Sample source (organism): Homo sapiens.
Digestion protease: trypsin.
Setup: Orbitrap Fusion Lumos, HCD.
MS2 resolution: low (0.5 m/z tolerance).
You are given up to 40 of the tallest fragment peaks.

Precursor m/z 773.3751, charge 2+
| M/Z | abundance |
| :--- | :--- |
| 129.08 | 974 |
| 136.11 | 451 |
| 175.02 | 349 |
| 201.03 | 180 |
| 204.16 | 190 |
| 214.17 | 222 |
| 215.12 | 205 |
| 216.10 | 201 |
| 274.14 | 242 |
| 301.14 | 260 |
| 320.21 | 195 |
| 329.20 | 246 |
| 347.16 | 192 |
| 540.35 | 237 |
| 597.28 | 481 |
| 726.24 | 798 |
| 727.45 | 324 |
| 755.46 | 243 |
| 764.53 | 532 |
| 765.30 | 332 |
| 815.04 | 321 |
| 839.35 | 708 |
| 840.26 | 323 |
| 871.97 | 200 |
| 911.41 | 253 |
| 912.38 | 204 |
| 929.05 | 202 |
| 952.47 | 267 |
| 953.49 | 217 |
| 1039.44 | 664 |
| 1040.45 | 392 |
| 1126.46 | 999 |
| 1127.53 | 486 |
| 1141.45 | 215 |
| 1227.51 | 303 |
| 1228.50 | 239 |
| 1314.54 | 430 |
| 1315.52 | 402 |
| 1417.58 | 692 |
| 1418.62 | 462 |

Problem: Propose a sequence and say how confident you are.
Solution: KCSTSSLLEACTFR (confident)

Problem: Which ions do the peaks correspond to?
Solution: y1+ (175.02); a2+ (204.16); b2-H2O+ (214.17); b3-H2O+ (301.14); y5+ (597.28); y6+ (726.24); prec-H2O++ (764.53); y7+ (839.35); y7+ iso1 (840.26); y8+ (952.47); y9+ (1039.44); y9+ iso1 (1040.45); y10+ (1126.46); y10+ iso1 (1127.53); y11+ (1227.51); y11+ iso1 (1228.50); y12+ (1314.54); y12+ iso1 (1315.52); y13+ (1417.58); y13+ iso1 (1418.62)

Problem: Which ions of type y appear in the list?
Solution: y1, y5, y6, y7, y8, y9, y10, y11, y12 and y13.

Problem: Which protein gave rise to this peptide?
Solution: Serotransferrin (TF, P02787), residues 683 to 696.

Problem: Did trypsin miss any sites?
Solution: 1: after K1.

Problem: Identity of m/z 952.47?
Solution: The ion observed at m/z 952.47 is y8+. It represents the last 8 residues (LLEACTFR), charge 1+.